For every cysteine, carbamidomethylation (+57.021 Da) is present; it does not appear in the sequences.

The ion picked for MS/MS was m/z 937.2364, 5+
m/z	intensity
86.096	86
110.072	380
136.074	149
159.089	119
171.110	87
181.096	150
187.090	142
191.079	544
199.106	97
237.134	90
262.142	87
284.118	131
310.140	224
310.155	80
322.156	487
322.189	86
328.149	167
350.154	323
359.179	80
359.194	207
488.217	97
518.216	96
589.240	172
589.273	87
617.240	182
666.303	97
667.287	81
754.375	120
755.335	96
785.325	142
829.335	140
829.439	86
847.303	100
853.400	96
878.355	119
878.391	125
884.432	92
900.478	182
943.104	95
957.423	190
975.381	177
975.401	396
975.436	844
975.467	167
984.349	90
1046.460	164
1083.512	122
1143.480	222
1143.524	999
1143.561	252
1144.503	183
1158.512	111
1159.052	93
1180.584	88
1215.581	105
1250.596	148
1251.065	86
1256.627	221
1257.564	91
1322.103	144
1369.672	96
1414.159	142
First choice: YWPTEPGEYAVHVICDDEDIRDSPFIAHILPAPPDCFPDK
Chance of being right: 60%
Competing matches: none
What each peak is: 86.10 immonium L/I | 110.07 immonium H | 136.07 immonium Y | 262.14 y2 | 310.14 int PPD | 322.16 a2 | 322.19 int IAH | 350.15 b2 | 359.19 y3 | 488.22 y8 2+ | 617.24 int PPDCF | 666.30 y5 | 878.36 y7 | 957.42 y8-H2O | 975.44 y8 | 1046.46 y9 | 1143.52 y10 | 1180.58 b30 3+ | 1256.63 y11 | 1322.10 b22-H2O 2+ | 1369.67 y12

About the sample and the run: The sample was obtained from Homo sapiens. The peptides come from proteins digested with trypsin. Data were collected on TripleTOF 5600.